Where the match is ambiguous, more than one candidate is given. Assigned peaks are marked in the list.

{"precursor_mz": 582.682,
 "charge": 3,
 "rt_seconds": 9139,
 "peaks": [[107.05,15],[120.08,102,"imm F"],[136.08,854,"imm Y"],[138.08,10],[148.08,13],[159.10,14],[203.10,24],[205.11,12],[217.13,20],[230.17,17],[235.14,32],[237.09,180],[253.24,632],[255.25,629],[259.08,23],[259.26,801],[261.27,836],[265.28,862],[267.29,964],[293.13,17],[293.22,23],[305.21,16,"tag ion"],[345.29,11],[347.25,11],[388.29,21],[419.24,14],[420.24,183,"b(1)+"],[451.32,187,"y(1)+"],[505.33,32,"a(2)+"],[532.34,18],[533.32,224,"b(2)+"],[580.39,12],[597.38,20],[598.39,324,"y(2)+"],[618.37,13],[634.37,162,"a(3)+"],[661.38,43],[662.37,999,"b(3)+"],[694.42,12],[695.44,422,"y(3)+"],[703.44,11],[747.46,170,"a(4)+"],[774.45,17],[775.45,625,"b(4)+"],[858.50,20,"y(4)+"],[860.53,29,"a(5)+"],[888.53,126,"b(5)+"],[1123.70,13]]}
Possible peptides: {"[TMTpro]-DIELLYPFK[TMTpro]": "high"}
Chemical formula: C72[13C]14H134N12[15N]4O21
Theoretical neutral mass: 1745.0261 Da
Intensity explained: 46%
Observed mass: 1745.024 Da
Stretches of unproven order: none

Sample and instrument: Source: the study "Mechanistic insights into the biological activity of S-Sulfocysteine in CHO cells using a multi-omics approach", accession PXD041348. The analysed material came from Cricetulus griseus. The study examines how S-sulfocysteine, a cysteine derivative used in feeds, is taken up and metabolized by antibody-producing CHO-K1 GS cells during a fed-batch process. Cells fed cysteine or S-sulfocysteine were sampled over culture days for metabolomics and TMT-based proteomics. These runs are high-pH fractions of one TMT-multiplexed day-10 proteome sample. Peptides were generated by digestion with trypsin. Acquisition was done on timsTOF Pro.